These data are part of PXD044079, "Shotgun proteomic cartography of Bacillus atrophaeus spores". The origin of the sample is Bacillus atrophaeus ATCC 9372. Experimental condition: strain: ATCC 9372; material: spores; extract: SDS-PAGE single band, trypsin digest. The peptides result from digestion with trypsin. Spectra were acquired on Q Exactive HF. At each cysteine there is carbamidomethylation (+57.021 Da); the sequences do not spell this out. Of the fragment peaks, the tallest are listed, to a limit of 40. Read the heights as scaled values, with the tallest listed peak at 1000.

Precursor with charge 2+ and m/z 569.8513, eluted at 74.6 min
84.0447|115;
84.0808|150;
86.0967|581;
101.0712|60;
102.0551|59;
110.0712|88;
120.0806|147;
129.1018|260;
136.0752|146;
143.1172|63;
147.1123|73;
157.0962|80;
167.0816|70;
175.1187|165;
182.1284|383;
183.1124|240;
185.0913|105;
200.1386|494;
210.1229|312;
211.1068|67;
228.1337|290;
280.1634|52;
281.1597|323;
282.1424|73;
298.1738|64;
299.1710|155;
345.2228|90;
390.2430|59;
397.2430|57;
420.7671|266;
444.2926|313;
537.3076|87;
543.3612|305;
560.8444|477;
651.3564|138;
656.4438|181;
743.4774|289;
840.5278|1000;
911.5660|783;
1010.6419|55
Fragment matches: 175.1187 y1 +R, 345.2228 y3 +VA, 444.2926 y4 +V, 543.3612 y5 +V, 656.4438 y6 +L, 743.4774 y7 +S, 840.5278 y8 +P, 420.7671 y8^2, 911.5660 y9 +A, 1010.6419 y10 +V, 228.1337 b2 +QV, 299.1710 b3 +A, 210.1229 b2-18, 211.1068 b2-17, 281.1597 b3-18, 282.1424 b3-17, 101.0712 a1, 200.1386 a2, 560.8444 p-18^2, 157.0962 internal PS-28, 167.0816 internal PS-18, 185.0913 internal PS, 280.1634 internal PSL-18, 298.1738 internal PSL, 397.2430 internal PSLV, 84.0447 Q-17 immonium, 86.0967 L/I immonium
Likeliest peptide: QVAPSLVVVAR 99%
PTMs: none
Molecular formula: C51H91N15O14
Calculated mass: 1137.6870 Da
Error: +0.9 ppm
Intensity explained: 78%
Backbone bonds with an ion: 9 of 10
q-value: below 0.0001
Protein match: Methylisocitrate lyase (BATR1942_10365, A0ABM5LYM6)
Location: 152-162
Organism: Bacillus atrophaeus
Neutral mass: 1137.688 Da
Stretches of unproven order: V9-A10